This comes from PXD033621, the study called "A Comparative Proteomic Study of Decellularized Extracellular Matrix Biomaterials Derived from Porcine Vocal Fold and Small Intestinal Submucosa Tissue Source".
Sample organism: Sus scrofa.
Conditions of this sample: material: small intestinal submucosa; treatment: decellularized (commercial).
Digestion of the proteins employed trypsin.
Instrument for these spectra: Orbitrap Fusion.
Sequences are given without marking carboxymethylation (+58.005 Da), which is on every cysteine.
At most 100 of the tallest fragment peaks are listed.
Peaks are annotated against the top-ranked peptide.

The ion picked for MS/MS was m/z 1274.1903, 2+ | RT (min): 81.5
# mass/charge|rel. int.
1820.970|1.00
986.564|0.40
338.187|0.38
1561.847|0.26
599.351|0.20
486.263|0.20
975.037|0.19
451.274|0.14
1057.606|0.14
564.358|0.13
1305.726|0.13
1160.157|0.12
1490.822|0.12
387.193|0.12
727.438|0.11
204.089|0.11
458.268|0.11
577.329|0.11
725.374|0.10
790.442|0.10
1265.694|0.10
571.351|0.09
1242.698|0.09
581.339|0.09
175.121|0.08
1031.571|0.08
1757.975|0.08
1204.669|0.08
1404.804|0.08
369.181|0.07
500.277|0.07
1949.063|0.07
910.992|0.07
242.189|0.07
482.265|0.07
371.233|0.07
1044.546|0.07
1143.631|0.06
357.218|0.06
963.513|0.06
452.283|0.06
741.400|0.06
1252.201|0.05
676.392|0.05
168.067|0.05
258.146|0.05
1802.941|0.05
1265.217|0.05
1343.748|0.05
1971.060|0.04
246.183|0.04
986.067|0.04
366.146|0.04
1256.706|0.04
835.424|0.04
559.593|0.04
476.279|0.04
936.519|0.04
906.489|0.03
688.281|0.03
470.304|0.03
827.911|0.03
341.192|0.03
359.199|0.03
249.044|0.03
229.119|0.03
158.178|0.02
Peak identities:
229.119,b2
242.189,internal LK
246.183,y2
258.146,internal TGV
357.218,y3-H2O
359.199,a4
369.181,b4-H2O
371.233,internal TGVL
387.193,b4
458.268,y4-H2O
476.279,y4
486.263,b5
571.351,a6
577.329,y5
581.339,b6-H2O
599.351,b6
676.392,y6
727.438,b7
790.442,y7
910.992,y17++
936.519,b18++
975.037,y18++
986.067,b19++
986.564,y9
1031.571,y19++
1044.546,b10
1057.606,y10
1143.631,b11
1160.157,y22++
1204.669,y11
1242.698,b12
1265.217,prec-H2O++
1265.694,prec-NH3++
1305.726,y12
1343.748,b13
1404.804,y13
1490.822,b14
1561.847,b15
1757.975,b17
1802.941,y17-H2O
1820.970,y17
1949.063,y18
1971.060,b19
Top hit: VETGVLKP(+15.99)GM(+15.99)VVTFAPVNVTTEVK
Match confidence: moderate, 75%
Could also be: none of these [very weak, 25%]